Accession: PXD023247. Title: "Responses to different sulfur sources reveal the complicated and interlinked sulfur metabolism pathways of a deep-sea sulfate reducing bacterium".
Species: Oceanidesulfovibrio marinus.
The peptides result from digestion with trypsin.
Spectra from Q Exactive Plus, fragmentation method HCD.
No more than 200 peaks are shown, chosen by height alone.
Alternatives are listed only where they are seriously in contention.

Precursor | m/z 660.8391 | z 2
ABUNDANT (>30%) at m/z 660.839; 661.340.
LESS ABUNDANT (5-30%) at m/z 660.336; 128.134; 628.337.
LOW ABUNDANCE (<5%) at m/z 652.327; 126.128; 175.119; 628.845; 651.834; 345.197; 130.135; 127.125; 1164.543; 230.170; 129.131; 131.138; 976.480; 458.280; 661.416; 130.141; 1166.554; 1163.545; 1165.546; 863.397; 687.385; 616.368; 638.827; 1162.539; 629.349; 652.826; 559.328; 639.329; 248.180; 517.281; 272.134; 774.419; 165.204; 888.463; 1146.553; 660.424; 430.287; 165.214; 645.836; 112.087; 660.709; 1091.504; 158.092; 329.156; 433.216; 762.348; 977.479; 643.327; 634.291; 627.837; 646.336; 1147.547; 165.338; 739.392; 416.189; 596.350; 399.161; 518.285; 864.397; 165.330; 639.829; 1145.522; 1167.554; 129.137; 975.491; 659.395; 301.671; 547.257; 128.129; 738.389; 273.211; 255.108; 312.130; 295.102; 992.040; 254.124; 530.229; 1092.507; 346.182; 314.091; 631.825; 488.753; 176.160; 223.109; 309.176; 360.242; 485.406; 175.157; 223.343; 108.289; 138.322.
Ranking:
#1 [TMT6plex]-DITQSNSGNR - 0.99
Elemental formula: C49[13C]4H90N17[15N]O21; Calculated monoisotopic mass: 1319.6632 Da; Precursor mass error: +0.3 ppm; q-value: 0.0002; Measured neutral mass: 1319.664 Da; Order taken from the database: G8-N9
Peak labels: 112.087 = Imm-R-17, 126.128 = reporter ion, 127.125 = reporter ion, 128.129 = reporter ion, 128.134 = reporter ion, 129.131 = reporter ion, 129.137 = reporter ion, 130.135 = reporter ion, 130.141 = reporter ion, 131.138 = reporter ion, 158.092 = y1-17, 175.119 = y1, 230.170 = cleaved tag, 272.134 = y2-17, 329.156 = y3-17, 345.197 = b1, 346.182 = y3, 416.189 = y4-17, 430.287 = a2, 433.216 = y4, 458.280 = b2, 530.229 = y5-17, 547.257 = y5, 559.328 = b3, 634.291 = y6, 651.834 = precursor-18^2, 652.327 = precursor-17^2, 652.826 = precursor-17^2 13C, 659.395 = a4, 660.839 = precursor^2, 661.340 = precursor^2 13C, 687.385 = b4, 762.348 = y7, 774.419 = b5, 863.397 = y8, 864.397 = y8 13C, 888.463 = b6, 975.491 = b7, 976.480 = y9, 977.479 = y9 13C, 1146.553 = b9, 1147.547 = b9 13C